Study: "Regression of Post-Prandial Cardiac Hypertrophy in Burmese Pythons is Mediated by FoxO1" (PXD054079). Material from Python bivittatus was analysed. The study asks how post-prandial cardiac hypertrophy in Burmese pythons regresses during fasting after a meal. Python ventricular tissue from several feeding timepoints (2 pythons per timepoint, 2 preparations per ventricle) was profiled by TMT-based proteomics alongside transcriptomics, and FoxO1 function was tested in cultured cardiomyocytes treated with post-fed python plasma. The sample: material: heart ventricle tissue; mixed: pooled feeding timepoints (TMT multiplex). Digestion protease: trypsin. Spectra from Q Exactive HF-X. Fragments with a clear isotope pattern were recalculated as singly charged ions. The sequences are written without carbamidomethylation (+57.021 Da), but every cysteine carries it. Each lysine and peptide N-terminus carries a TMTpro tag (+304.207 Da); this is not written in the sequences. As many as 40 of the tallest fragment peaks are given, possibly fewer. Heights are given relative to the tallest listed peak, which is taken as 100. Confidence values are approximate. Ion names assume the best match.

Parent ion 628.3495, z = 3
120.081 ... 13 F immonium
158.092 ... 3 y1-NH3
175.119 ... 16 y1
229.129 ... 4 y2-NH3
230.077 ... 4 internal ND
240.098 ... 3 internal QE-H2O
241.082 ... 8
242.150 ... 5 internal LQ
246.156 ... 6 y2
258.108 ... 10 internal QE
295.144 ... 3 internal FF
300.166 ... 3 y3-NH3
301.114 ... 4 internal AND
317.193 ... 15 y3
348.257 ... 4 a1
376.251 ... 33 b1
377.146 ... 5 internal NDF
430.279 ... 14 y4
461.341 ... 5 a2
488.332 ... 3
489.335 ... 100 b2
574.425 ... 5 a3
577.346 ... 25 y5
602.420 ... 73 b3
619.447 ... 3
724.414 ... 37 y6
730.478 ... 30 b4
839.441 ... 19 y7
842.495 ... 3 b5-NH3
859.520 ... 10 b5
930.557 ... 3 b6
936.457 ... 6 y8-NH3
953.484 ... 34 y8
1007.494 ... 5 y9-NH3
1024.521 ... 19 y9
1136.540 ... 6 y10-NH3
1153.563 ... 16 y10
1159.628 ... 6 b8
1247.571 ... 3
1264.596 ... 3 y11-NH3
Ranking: {"ALLQEANDFFIAAR": 0.99}
Mods: only the fixed ones; Elemental formula: C80[13C]7H136N20[15N]2O24; Calculated monoisotopic mass: 1882.0273 Da; Share of listed intensity explained: 97%; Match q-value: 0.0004; From protein: LOW QUALITY PROTEIN: coiled-coil domain-containing protein 141 (CCDC141, A0A9F2N2T5); Organism: Python bivittatus; Observed mass: 1882.027 Da